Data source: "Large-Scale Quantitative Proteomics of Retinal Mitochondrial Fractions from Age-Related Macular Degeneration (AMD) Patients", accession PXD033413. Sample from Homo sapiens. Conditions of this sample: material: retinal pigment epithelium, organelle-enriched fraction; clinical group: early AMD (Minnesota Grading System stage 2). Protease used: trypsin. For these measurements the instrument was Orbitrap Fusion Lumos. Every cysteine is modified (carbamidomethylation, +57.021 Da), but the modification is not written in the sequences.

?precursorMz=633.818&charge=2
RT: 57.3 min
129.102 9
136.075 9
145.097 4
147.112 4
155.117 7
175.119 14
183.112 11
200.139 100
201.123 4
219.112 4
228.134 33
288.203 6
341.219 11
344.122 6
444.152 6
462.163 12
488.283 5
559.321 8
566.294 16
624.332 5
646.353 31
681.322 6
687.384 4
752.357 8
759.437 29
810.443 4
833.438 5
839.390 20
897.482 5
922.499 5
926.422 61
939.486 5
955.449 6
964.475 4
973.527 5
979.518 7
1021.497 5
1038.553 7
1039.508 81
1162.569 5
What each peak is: y(1) 175.119, y(4) 566.294, y(5) 681.322, y(6) 752.357, y(7) 839.390, y(8) 926.422, y(9) 1039.508, b(2) 228.134, b(3) 341.219, y(9)-H2O 1021.497, a(2) 200.139, internal LS-H2O 183.112, internal LS 201.123, Imm-Y 136.075
Proposed sequence: NILSSADYVER
Assignment confidence: high
Mods: none; Elemental formula: C54H87N15O20; Intensity explained: 65%; Bonds covered: 7 of 10; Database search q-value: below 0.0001; Source protein: Syntaxin-4 (STX4, Q12846); Residues: 244-254; Taxon: Homo sapiens; Stretches of unproven order: N1-I2, Y8-E10
Probable second peptide in the scan: DGNGYISAAELR (2+), giving y(2) 288.203, b(4) 344.122, y(4) 488.283, y(5) 559.321, y(6) 646.353, y(7) 759.437, y(8) 922.499, y(9) 979.518